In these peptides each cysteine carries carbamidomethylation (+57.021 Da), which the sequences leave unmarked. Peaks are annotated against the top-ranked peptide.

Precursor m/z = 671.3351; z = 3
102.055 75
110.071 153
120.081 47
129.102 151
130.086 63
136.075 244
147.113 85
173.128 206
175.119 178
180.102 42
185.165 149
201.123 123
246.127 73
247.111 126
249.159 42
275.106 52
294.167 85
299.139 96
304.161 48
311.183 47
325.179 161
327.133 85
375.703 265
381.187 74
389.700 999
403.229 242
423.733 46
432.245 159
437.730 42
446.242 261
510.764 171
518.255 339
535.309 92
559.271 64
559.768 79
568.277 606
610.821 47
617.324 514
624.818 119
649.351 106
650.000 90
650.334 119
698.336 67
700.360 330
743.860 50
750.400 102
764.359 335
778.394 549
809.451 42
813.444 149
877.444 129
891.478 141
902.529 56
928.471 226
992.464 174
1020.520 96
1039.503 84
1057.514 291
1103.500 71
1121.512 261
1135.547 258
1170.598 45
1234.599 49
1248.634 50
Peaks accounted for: y1+ 175.119, y2+ 304.161, y3+ 403.229, y4+ 518.255, y5+ 617.324, y6+ 764.359, y7+ 877.444, y8+ 992.464, y9+ 1121.512, y10+ 1234.599, b2+ 294.167, b4+ 535.309, b5+ 649.351, b5++ 325.179, b6+ 778.394, b6++ 389.700, b7+ 891.478, b7++ 446.242, b8+ 1020.520, b8++ 510.764, b9+ 1135.547, b9++ 568.277, b10+ 1248.634, b10++ 624.818, b11++ 698.336, y6-CH4SO+ 700.360, y7-CH4SO+ 813.444, y8-CH4SO+ 928.471, y9-CH4SO+ 1057.514, y9-H2O+ 1103.500, y10-CH4SO+ 1170.598, b6-NH3++ 381.187, b7-NH3++ 437.730, b9-H2O++ 559.271, b9-NH3++ 559.768, a6+ 750.400, precursor-CH4SO+++ 650.000, internal M[Oxidation]V 247.111, imm E 102.055, imm H 110.071, precursor-CH4SO+++ isotope 650.334
Match: HRLQNEIEDLM[Oxidation]VDVER [near certain]
Formula: C83H138N26O30S
Monoisotopic mass: 2010.9793 Da
Precursor error: +2.1 ppm
Backbone bonds with an ion: 13 of 15
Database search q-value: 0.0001

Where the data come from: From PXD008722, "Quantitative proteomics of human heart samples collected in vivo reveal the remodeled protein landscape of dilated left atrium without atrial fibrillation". Source species: Homo sapiens. Sample conditions: material: right atrium biopsy; clinical group: mitral valve regurgitation; fraction: 9. The enzyme used for digestion was trypsin. Run on Q Exactive, fragmented with HCD.